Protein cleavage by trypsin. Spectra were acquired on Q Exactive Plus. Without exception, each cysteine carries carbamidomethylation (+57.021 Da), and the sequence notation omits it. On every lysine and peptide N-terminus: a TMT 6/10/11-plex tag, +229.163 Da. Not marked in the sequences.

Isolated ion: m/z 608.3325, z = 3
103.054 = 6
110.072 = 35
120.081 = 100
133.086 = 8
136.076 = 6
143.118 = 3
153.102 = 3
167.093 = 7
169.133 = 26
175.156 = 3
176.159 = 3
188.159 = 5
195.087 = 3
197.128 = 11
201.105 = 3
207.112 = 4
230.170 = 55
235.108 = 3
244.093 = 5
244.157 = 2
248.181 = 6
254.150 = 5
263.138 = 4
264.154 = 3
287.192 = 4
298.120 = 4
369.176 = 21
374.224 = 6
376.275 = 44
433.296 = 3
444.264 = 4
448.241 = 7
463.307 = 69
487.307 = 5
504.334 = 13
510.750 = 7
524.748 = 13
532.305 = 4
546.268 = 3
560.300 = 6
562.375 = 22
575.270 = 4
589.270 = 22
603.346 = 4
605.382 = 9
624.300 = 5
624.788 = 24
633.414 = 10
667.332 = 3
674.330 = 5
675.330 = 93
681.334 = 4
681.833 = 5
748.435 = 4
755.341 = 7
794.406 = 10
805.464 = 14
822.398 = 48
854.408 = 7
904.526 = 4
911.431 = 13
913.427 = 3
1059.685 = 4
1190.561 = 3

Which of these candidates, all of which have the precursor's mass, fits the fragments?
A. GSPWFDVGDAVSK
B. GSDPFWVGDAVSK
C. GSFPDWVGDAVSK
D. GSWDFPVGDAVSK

D - GSWDFPVGDAVSK. Matches among the b and y ions: 10 for A, 10 for B, 10 for C and 13 for D.

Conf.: 0.99
Fragment annotation:
Imm-F	120.081
PV-CO internal	169.133
PV internal	197.128
intact tag	230.170
GDA internal	244.093
PVG internal	254.150
b1	287.192
PVGD internal	369.176
b2	374.224
y1	376.275
y2	463.307
a3	532.305
b3	560.300
y3	562.375
y4	633.414
b4	675.330
y5	748.435
a5	794.406
y6	805.464
b5	822.398
y7	904.526
b9	1190.561
Probably mixed in: FSCMVGHEALPMSFTQK, 4+, precursor 607.81. Ions: y2 504.334, y3 605.382, b3 624.300, b4 755.341, b5 854.408, b6 911.431